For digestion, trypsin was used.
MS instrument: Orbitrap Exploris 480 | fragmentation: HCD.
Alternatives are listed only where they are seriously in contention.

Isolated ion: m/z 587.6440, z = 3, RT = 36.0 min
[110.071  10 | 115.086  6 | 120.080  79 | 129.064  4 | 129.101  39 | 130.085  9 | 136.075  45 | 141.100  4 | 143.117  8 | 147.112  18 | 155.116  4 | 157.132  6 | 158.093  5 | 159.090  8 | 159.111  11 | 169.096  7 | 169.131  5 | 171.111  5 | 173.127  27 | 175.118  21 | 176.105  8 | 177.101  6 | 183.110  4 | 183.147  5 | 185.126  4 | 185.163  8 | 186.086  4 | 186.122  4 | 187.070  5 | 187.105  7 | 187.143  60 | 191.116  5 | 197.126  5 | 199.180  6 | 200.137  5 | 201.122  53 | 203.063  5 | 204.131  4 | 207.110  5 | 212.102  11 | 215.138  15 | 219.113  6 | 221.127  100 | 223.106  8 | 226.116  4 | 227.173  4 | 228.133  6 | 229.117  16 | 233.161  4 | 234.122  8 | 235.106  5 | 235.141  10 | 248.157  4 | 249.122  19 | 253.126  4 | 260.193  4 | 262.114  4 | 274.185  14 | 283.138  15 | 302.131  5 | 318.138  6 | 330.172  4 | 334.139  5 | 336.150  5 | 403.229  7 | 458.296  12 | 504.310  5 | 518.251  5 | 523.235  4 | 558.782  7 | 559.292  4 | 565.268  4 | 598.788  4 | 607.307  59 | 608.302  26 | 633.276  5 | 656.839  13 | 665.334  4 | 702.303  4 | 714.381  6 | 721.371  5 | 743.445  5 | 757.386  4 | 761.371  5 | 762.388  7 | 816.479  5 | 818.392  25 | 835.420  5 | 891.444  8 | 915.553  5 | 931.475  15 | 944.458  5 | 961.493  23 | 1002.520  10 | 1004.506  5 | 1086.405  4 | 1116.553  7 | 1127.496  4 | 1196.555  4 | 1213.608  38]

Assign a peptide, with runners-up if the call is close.
TFSIVPNALGKDDEVR
Confidence: confident

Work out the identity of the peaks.
  120.080 imm(F)
  158.093 y1-NH3
  175.118 y1
  221.127 a2
  249.122 b2
  274.185 y2
  283.138 PNA internal
  318.138 b3-H2O
  336.150 b3
  403.229 y3
  518.251 y4
  558.782 y10²⁺
  598.788 y11-NH3²⁺
  607.307 y11²⁺
  633.276 y5
  656.839 y12²⁺
  761.371 y6
  818.392 y7
  931.475 y8
  1002.520 y9
  1116.553 y10
  1213.608 y11

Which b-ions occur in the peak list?
b2 and b3.

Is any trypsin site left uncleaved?
1, C-terminal to K11.

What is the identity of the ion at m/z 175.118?
That peak, m/z 175.118, is y1: the last residue (R), charge 1+.

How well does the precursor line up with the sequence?
Calculated m/z 587.6441 implies an error of -0.2 ppm.